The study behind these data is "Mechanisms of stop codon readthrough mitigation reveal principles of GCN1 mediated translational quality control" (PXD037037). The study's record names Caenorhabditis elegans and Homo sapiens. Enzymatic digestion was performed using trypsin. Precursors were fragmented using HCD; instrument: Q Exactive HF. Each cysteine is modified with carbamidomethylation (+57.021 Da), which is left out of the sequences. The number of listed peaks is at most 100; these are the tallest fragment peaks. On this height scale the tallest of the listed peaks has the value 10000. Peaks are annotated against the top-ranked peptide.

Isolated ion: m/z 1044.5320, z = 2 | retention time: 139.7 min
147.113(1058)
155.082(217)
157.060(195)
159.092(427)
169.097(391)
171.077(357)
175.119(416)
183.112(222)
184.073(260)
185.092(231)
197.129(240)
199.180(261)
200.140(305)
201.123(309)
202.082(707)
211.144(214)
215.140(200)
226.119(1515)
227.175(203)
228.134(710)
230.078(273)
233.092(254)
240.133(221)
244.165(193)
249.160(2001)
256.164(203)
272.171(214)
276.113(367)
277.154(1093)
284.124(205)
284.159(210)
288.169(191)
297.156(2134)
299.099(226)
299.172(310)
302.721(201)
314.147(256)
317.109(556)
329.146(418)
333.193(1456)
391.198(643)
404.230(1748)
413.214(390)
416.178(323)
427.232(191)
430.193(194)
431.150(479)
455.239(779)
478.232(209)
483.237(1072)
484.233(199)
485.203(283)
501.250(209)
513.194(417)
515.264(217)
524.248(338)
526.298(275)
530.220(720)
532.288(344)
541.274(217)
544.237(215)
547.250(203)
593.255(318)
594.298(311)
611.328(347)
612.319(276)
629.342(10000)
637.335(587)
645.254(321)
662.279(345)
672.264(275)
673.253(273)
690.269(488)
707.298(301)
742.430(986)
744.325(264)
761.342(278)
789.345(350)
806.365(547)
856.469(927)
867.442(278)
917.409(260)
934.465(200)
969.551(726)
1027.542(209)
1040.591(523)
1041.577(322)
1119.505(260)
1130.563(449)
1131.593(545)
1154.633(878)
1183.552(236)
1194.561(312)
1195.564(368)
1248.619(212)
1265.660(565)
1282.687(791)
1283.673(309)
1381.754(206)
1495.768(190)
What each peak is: 147.113 y1, 333.193 y2, 404.230 y3, 532.288 y4, 629.342 y5, 742.430 y6, 856.469 y7, 969.551 y8, 1040.591 y9, 1154.633 y10, 1282.687 y11, 1381.754 y12, 277.154 b2, 391.198 b3, 478.232 b4, 593.255 b5, 707.298 b6, 806.365 b7, 1119.505 b10, 515.264 y4-NH3, 612.319 y5-NH3, 1265.660 y11-NH3, 690.269 b6-NH3, 789.345 b7-NH3, 917.409 b8-NH3, 249.160 a2, 184.073 int. NS-H2O, 200.140 int. LN-CO, 202.082 int. NS, 211.144 int. IP, 226.119 int. PQ, 228.134 int. LN, 230.078 int. DN, 297.156 int. PQA, 299.099 int. NSD-H2O, 299.172 int. NAL, 314.147 int. QNA, 317.109 int. NSD, 329.146 int. DNV, 413.214 int. VQNA, 416.178 int. SDNV, 427.232 int. QNAL, 430.193 int. LNSD, 431.150 int. NSDN, 483.237 int. PQAW, 159.092 W immonium
Top hit: YLNSDNVQNALNIPQAWK [confident]
Elemental formula: C93H142N26O29 | Calculated monoisotopic mass: 2087.0436 Da | Intensity explained: 70% | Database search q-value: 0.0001 | Organism: Caenorhabditis elegans | Precursor neutral mass: 2087.049 Da | Order taken from the database: Y1-L2